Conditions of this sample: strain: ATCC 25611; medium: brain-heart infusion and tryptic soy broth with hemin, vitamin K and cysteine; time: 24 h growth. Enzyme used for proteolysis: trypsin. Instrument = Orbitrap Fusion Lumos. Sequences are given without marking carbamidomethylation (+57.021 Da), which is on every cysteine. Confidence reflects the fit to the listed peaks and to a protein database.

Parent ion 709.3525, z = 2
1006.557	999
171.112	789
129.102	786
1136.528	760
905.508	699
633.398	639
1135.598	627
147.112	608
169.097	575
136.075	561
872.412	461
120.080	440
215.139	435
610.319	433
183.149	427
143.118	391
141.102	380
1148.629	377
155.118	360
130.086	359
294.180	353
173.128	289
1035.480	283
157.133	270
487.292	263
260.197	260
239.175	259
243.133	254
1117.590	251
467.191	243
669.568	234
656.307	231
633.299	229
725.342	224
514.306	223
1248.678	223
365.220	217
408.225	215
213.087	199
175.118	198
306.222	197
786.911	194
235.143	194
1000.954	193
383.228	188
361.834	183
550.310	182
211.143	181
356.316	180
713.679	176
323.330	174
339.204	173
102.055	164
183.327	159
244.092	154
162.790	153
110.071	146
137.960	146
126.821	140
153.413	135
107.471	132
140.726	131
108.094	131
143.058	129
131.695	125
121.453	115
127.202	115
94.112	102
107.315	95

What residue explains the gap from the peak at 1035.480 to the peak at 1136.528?
The spacing of 101.048 matches threonine (T), whose residue mass is 101.048.

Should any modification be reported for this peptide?
Modifications to report: none.

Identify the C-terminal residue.
K = lysine.

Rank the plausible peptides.
APITYFDTTNFK
Estimated probability: 0.99

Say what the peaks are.
147.112 (y1 +K) | 294.180 (y2 +F) | 408.225 (y3 +N) | 610.319 (y5 +TT) | 725.342 (y6 +D) | 872.412 (y7 +F) | 1035.480 (y8 +Y) | 1136.528 (y9 +T) | 169.097 (b2 +AP) | 383.228 (b4 +IT) | 129.102 (y1-H2O) | 130.086 (y1-NH3) | 365.220 (b4-H2O) | 141.102 (a2) | 120.080 (imm(F)) | 136.075 (imm(Y))

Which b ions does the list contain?
b2 and b4.

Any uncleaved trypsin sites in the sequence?
The peptide contains none.